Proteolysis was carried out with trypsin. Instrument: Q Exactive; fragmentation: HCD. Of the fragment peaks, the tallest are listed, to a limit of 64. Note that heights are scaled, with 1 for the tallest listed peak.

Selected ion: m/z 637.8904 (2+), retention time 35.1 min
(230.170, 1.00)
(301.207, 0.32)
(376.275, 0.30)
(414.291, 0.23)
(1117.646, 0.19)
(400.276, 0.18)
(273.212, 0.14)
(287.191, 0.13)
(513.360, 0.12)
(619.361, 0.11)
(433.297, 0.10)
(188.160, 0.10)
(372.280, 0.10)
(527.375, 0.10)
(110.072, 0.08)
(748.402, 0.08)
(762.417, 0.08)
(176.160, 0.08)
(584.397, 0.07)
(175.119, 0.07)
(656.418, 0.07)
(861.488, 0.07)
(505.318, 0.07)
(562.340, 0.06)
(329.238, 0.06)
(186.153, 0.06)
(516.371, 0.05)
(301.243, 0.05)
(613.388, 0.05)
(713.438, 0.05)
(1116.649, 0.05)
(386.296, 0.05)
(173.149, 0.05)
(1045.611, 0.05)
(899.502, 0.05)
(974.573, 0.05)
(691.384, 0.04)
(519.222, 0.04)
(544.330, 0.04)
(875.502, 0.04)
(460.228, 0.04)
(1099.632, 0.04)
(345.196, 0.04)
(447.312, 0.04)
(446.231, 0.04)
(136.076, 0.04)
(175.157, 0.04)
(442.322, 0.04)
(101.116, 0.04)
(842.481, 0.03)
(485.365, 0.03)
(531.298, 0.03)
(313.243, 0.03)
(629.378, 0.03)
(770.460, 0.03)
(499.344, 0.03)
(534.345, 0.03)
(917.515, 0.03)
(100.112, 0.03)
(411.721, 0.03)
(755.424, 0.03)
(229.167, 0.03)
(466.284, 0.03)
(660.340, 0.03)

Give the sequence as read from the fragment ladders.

The neutral mass of the precursor (m/z 637.8904, 2+) is 1273.766 Da.

From a start of water plus a proton (19.018), the y ions read from the C-terminal end:
y1 376.275: +357.257 = K(+229.16)
y2 433.297: +57.022 = G
y3 562.340: +129.043 = E
y4 691.384: +129.044 = E
y5 762.417: +71.033 = A
y6 875.502: +113.085 = L/I
Gap from the last y ion to MH+: 399.27 = maybe A + V, or G + L/I, after taking off the terminal +229.16; order not shown

Take a proton (1.007) as the start and read the b series from the N-terminus:
b1 287.191: +286.184 = G with the terminal +229.16
b2 400.276: +113.085 = L/I
b3 513.360: +113.084 = L/I
b4 584.397: +71.037 = A
b5 713.438: +129.041 = E
b6 842.481: +129.043 = E
b7 899.502: +57.021 = G
Last b -> MH+ - H2O (whole peptide): 357.26 = K(+229.16)

Match: [+229.1629]-GLIAEEGK[+229.1629], calculated mass 1273.765 Da. The steps do not tell L from I, so the letters chosen there are not shown by the ladders.

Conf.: 0.99
Identified fragments: 230.170 is intact tag | 287.191 is b1+ | 372.280 is a2+ | 376.275 is y1+ | 400.276 is b2+ | 433.297 is y2+ | 485.365 is a3+ | 513.360 is b3+ | 544.330 is y3-H2O+ | 562.340 is y3+ | 584.397 is b4+ | 629.378 is parent-NH3++ | 691.384 is y4+ | 713.438 is b5+ | 762.417 is y5+ | 842.481 is b6+ | 875.502 is y6+ | 899.502 is b7+